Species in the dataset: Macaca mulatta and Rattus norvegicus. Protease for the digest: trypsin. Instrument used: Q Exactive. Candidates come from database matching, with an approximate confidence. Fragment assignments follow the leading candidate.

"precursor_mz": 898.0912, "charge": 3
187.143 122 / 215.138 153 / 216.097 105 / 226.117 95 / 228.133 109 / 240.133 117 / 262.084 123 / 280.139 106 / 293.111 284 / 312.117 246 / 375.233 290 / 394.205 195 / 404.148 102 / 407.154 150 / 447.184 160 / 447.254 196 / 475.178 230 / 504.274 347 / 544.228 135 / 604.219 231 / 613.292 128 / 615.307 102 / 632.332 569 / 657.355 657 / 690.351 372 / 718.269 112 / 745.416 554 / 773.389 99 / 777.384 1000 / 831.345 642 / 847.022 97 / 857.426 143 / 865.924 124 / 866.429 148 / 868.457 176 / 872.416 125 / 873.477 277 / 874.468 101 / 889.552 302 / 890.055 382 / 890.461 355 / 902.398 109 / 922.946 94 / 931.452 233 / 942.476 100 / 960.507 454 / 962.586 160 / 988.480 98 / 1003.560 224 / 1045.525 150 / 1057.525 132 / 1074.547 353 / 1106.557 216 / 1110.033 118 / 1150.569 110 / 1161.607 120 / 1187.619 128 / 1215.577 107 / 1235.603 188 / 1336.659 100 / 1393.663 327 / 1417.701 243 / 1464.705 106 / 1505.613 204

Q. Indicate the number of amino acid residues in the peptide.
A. Number of residues: 23.

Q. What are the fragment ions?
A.
  375.23 y3
  504.27 y4
  632.33 y5
  745.42 y6
  873.48 y7
  960.51 y8
  1074.55 y9
  1187.62 y10
  1417.70 y12
  773.39 y13 2+
  865.92 y15 2+
  931.45 y16 2+
  312.12 b3
  475.18 b4
  604.22 b5
  718.27 b6
  831.35 b7
  1505.61 b13
  615.31 y5-NH3
  1057.53 y9-NH3
  857.43 y15-NH3 2+
  922.95 y16-NH3 2+
  447.18 a4
  216.10 int SQ
  228.13 int NL
  293.11 int EY
  407.15 int YEN
  866.43 y15 2+ 13C

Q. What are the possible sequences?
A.
1. [Gln->pyro-Glu]-QAEYENLMGQKDDLNSQLQESLR, probability 0.99

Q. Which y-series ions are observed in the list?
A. y3, y4, y5, y6, y7, y8, y9, y10, y12, y13, y15 and y16.

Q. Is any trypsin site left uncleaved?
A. Yes; the enzyme missed 1, after K11.